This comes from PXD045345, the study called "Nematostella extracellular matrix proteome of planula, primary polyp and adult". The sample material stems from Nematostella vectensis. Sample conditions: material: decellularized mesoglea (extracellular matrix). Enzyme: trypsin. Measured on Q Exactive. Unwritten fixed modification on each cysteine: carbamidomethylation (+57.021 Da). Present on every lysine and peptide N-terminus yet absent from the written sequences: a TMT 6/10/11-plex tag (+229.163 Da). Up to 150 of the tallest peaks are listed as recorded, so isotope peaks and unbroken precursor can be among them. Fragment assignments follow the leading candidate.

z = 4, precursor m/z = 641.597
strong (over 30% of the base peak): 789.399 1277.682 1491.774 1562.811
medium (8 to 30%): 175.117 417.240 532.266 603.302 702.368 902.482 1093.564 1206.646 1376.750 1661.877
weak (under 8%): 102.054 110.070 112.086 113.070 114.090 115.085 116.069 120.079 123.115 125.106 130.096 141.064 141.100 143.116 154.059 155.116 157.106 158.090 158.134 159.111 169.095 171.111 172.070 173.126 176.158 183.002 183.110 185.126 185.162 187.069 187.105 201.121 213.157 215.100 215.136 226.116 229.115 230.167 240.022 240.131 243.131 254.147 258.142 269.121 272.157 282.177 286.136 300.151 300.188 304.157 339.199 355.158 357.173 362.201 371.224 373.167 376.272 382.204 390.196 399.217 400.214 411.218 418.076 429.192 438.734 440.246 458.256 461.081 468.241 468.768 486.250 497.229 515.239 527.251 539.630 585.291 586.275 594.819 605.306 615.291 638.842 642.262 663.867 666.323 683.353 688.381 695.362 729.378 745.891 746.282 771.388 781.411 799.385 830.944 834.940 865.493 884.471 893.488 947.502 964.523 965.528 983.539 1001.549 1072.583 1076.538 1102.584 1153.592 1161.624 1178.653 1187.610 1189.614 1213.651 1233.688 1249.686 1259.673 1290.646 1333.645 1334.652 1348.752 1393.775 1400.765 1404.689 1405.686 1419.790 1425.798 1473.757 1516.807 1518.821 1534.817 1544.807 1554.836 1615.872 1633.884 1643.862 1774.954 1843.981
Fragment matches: 175.117: y1+ | 304.157: y2+ | 417.240: y3+ | 532.266: y4+ | 603.302: y5+ | 702.368: y6+ | 789.399: y7+ | 902.482: y8+ | 1001.549: y9+ | 1072.583: y10+ | 1187.610: y11+ | 390.196: b1+ | 527.251: b2+ | 683.353: b3+ | 893.488: b5+ | 964.523: b6+ | 1093.564: b7+ | 1206.646: b8+ | 1277.682: b9+ | 1376.750: b10+ | 1491.774: b11+ | 1562.811: b12+ | 1661.877: b13+ | 1774.954: b14+ | 157.106: y1-H2O+ | 158.090: y1-NH3+ | 400.214: y3-NH3+ | 515.239: y4-NH3+ | 585.291: y5-H2O+ | 586.275: y5-NH3+ | 771.388: y7-H2O+ | 884.471: y8-H2O+ | 983.539: y9-H2O+ | 666.323: b3-NH3+ | 438.734: b5-NH3++ | 947.502: b6-NH3+ | 1076.538: b7-NH3+ | 1189.614: b8-NH3+ | 594.819: b8-H2O++ | 1259.673: b9-H2O+ | 1473.757: b11-H2O+ | 1544.807: b12-H2O+ | 1643.862: b13-H2O+ | 1843.981: b15-H2O+ | 362.201: a1+ | 865.493: a5+ | 1178.653: a8+ | 1249.686: a9+ | 1348.752: a10+ | 1534.817: a12+ | 1633.884: a13+ | 143.116: internal-AV-CO | 159.111: internal-SV-CO | 169.095: internal-SV-H2O | 171.111: internal-AV | 173.126: internal-LS-CO | 183.110: internal-LS-H2O | 185.126: internal-LA | 185.162: internal-VL-CO | 187.069: internal-DA | 187.105: internal-SV | 201.121: internal-LS | 213.157: internal-VL | 215.100: internal-VD | 215.136: internal-EI-CO | 229.115: internal-DL | 240.131: internal-SVA-H2O | 243.131: internal-EI | 258.142: internal-SVA | 282.177: internal-PLA | 286.136: internal-AVD | 300.151: internal-ADL | 300.188: internal-VLS | 357.173: internal-AVDA | 371.224: internal-AVLS | 373.167: internal-SVAD | 399.217: internal-IAVD | 411.218: internal-PLAE | 429.192: internal-ADLE | 102.054: imm. E | 110.070: imm. H | 112.086: imm. R-NH3 | 230.167: whole tag | 965.528: b6+ isotope
Putative peptide: CHRPLAEIAVDAVLSVADLER [confident]
PTMs: only the fixed ones | Calculated monoisotopic mass: 2562.3791 Da | Backbone bonds with an ion: 19 of 20 | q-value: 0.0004 | Measured neutral mass: 2562.359 Da